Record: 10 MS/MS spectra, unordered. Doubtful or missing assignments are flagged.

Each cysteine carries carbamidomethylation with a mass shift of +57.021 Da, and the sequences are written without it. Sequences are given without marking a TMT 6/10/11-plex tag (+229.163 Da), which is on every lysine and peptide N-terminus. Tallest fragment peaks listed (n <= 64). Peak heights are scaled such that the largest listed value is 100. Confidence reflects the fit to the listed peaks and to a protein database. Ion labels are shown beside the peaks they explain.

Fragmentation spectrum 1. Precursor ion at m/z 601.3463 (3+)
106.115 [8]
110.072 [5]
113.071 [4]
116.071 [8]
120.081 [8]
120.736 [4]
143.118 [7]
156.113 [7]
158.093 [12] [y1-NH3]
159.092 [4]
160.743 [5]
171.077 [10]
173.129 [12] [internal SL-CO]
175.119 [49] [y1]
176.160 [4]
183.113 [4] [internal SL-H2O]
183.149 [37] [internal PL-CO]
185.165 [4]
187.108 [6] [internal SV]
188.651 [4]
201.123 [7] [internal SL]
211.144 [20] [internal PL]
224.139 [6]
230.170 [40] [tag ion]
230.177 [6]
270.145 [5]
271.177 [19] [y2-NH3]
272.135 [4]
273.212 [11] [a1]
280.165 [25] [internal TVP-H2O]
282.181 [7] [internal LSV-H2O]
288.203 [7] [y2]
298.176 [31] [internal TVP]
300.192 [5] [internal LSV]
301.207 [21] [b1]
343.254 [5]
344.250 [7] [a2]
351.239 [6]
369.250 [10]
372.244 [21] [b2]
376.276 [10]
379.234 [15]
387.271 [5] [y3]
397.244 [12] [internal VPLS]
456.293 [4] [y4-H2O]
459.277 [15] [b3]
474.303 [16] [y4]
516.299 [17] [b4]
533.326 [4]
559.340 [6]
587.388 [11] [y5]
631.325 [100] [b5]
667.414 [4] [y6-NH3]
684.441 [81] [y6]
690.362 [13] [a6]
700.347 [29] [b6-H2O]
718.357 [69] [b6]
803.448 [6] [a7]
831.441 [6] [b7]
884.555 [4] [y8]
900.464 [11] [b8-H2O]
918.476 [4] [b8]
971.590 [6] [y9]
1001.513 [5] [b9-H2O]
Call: AASGDSLSTVPLSVIR
Confidence: 99%

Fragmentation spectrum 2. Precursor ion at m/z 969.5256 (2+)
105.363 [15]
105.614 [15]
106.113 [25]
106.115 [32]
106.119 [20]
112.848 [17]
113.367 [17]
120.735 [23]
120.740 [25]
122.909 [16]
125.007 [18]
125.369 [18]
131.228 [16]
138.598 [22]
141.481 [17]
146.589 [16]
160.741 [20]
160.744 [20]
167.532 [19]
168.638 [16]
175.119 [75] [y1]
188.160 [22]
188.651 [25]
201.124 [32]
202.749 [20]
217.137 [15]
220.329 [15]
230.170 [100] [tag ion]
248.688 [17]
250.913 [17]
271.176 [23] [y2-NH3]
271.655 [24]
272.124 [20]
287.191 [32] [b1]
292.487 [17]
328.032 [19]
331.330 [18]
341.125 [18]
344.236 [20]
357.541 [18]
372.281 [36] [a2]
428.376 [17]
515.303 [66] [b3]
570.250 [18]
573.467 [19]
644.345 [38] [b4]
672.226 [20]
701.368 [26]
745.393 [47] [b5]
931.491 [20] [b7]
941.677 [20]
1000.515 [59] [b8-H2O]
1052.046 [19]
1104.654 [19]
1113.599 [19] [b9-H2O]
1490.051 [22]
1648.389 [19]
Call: GIDETVSSIVSTTMIR
Confidence: 90%

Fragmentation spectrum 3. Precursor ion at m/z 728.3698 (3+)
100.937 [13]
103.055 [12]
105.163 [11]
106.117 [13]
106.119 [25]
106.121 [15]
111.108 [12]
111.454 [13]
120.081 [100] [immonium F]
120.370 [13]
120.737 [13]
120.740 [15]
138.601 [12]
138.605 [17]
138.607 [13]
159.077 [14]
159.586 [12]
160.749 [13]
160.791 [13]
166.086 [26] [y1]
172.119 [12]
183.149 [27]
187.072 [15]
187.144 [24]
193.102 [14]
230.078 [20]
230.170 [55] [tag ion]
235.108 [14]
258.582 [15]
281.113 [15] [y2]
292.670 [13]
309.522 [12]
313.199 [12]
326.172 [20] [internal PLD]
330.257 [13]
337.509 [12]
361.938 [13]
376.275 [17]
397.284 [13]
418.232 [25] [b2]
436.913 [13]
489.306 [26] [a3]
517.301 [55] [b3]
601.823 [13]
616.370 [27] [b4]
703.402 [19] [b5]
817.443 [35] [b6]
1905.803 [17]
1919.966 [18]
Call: MGVVSNPLDNVFTLDADF
Confidence: 90%
Protein's organism: Drosophila melanogaster

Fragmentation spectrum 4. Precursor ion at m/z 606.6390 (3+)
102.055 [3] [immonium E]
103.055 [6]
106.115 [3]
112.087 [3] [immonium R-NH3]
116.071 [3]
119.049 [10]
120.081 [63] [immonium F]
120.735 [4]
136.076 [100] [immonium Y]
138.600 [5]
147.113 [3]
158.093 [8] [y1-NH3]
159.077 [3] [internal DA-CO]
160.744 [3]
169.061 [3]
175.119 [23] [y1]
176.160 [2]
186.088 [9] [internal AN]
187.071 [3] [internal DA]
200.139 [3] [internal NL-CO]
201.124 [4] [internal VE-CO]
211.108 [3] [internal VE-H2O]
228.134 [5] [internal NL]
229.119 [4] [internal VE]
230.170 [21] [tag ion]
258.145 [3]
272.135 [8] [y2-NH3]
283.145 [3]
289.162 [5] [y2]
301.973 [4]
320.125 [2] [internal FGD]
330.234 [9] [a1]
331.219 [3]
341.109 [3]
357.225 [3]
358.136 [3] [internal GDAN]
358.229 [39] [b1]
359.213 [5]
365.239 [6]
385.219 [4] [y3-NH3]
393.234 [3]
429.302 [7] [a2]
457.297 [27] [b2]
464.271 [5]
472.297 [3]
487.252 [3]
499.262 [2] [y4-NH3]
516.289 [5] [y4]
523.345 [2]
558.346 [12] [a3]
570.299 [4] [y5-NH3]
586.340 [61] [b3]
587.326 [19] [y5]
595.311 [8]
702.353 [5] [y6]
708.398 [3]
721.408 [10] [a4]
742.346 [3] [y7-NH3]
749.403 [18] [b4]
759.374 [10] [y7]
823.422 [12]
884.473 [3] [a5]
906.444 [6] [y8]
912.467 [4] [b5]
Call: QVEYYFGDANLNR
Confidence: 99%
Protein's organism: Drosophila melanogaster

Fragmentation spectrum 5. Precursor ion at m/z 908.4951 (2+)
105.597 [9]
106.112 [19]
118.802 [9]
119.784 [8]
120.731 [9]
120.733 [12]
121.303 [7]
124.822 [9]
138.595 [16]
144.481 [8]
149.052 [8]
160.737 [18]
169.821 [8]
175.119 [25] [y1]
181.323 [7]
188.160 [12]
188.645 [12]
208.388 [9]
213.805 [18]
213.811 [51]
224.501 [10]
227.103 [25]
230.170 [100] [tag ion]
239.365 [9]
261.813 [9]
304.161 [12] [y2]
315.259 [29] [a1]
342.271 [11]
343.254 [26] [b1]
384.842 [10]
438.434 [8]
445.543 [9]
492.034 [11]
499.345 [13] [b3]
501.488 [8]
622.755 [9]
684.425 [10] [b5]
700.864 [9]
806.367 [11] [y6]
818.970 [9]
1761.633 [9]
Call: IVGANAAALPEFEER
Confidence: 90%
Protein's organism: Drosophila melanogaster

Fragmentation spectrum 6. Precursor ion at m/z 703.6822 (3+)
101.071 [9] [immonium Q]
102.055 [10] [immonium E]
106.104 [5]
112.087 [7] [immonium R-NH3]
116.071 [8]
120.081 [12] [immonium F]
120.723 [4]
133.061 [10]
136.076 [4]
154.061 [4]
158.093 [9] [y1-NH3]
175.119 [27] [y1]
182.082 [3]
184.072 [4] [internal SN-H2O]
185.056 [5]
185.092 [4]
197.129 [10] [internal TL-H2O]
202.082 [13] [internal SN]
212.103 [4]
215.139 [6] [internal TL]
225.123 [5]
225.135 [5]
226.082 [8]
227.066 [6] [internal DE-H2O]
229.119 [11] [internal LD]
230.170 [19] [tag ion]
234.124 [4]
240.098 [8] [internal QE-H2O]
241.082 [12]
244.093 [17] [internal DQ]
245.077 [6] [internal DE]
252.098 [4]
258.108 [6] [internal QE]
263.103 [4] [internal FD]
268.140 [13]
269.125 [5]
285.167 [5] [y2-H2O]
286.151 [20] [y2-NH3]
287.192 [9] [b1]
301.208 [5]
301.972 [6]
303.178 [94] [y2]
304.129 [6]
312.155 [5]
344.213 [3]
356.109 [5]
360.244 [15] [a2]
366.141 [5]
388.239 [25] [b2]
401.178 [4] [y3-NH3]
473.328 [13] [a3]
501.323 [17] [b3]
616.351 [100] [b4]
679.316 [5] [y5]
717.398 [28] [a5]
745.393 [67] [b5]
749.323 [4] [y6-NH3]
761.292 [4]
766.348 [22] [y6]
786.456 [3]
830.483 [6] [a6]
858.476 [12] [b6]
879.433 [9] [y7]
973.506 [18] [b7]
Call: GTLDELDQEISNFDQR
Confidence: 99%

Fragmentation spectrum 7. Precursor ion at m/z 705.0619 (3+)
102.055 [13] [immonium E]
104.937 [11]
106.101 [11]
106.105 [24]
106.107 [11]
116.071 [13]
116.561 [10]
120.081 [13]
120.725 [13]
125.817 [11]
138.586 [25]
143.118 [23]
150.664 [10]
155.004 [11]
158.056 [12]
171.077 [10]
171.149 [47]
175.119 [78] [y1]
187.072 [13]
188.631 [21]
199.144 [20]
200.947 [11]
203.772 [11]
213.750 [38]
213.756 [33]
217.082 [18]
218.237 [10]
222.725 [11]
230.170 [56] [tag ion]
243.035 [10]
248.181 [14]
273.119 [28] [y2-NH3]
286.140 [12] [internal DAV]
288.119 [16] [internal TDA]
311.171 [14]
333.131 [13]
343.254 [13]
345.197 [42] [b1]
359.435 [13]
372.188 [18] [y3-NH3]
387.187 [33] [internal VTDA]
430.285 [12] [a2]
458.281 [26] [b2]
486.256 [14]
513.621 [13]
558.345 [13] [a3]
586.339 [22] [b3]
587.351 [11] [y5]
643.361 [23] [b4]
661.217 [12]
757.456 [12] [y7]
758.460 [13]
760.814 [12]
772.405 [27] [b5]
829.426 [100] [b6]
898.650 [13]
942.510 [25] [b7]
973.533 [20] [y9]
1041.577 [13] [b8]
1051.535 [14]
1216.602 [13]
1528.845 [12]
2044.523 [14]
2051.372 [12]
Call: DLQGEGIVVTDAVVVVDR
Confidence: 99%
Protein's organism: Drosophila melanogaster

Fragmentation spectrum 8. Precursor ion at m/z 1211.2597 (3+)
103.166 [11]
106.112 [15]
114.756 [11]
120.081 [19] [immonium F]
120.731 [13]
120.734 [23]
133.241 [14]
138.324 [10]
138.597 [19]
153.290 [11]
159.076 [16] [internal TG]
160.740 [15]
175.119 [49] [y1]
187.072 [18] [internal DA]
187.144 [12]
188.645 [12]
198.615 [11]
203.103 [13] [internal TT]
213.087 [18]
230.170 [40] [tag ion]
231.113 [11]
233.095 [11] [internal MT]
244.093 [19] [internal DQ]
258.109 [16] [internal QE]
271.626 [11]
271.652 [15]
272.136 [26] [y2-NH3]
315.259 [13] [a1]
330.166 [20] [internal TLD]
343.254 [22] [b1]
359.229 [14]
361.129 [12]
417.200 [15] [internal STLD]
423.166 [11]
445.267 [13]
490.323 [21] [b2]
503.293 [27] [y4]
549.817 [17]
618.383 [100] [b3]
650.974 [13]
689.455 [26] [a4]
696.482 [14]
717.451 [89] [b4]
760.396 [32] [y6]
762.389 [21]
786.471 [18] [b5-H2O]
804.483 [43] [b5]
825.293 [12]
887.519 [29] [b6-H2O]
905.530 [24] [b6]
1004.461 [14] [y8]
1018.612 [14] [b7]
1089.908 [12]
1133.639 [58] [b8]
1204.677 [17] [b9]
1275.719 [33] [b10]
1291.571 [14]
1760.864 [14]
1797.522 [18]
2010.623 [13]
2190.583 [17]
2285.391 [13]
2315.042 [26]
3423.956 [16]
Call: LFQVSTLDAAMTGSLAGAEGFTTEEDQETLNR
Confidence: 90%
Protein's organism: Drosophila melanogaster

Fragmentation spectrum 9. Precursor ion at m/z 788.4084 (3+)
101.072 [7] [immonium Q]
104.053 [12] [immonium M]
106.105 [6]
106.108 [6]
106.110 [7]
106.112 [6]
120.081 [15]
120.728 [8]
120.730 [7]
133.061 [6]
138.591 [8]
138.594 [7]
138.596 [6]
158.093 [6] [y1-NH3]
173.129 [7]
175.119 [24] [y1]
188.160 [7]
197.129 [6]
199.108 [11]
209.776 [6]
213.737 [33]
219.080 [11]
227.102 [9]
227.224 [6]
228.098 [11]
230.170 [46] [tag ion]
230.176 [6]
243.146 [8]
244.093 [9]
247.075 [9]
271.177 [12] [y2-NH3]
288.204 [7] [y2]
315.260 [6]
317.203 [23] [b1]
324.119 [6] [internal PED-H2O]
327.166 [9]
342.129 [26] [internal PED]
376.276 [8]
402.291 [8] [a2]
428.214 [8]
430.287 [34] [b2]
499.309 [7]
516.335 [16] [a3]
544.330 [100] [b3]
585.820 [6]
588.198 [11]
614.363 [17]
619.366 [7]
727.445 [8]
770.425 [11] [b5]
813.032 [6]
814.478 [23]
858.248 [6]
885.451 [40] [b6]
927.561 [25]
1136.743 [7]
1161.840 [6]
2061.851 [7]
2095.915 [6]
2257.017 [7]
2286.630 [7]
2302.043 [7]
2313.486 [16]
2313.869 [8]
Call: SLNPEDM(ox)DQLISISGMVIR
Confidence: 45%
Competing matches: SLNPEDMDQLISISGM(ox)VIR (prob. 40%)
Protein's organism: Drosophila melanogaster

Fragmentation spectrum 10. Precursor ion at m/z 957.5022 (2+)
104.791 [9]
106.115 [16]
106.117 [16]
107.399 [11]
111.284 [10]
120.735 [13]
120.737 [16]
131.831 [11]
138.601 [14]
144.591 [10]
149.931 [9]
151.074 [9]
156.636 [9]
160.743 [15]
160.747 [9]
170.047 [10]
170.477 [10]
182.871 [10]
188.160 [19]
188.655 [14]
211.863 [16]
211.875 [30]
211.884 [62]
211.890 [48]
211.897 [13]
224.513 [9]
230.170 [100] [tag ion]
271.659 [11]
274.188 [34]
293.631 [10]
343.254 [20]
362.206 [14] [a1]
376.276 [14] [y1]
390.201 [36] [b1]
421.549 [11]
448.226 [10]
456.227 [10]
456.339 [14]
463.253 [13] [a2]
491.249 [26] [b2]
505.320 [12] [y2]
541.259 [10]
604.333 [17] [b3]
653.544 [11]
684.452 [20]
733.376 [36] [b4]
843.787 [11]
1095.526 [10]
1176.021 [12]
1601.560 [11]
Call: CTLEVSFEDVEK
Confidence: 99%
Protein's organism: Drosophila melanogaster

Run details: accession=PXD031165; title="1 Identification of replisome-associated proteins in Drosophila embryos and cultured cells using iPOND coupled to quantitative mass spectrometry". The specimen is from Drosophila melanogaster. iPOND (isolation of proteins on nascent DNA) coupled to TMT quantitative proteomics was used to identify replication fork-associated proteins in post-MZT Drosophila embryos and cultured S2 cells. EdU pulse-labelled samples were compared with thymidine chase controls across biological replicates multiplexed in one TMT experiment per system. Sample conditions: material: whole embryos; time: 3-5 h after egg laying (post-MZT); extract: iPOND streptavidin pull-down of EdU-labelled nascent chromatin; multiplexed conditions: EdU pulse and thymidine chase replicates. The peptides come from proteins digested with trypsin. Fragmentation by HCD.